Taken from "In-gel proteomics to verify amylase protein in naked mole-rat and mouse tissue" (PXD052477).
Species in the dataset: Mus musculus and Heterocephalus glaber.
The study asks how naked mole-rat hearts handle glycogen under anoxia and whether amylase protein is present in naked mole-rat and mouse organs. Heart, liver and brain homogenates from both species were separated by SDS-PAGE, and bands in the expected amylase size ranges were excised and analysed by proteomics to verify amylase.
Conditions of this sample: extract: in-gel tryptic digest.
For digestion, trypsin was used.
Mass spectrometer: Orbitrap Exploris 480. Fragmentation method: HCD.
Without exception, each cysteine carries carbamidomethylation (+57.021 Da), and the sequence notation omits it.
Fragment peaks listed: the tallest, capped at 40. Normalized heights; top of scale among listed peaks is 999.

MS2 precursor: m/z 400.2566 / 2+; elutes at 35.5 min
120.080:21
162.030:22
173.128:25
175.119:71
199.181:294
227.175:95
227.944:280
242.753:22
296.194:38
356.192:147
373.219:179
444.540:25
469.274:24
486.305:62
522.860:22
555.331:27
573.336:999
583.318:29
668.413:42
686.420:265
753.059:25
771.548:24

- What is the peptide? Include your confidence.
  ILSLPTR
Probability correct: 0.99

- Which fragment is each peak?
  175.119 = y1, 199.181 = a2, 227.175 = b2, 296.194 = b3-H2O, 356.192 = y3-NH3, 373.219 = y3, 469.274 = y4-NH3, 486.305 = y4, 555.331 = y5-H2O, 573.336 = y5, 668.413 = y6-H2O, 686.420 = y6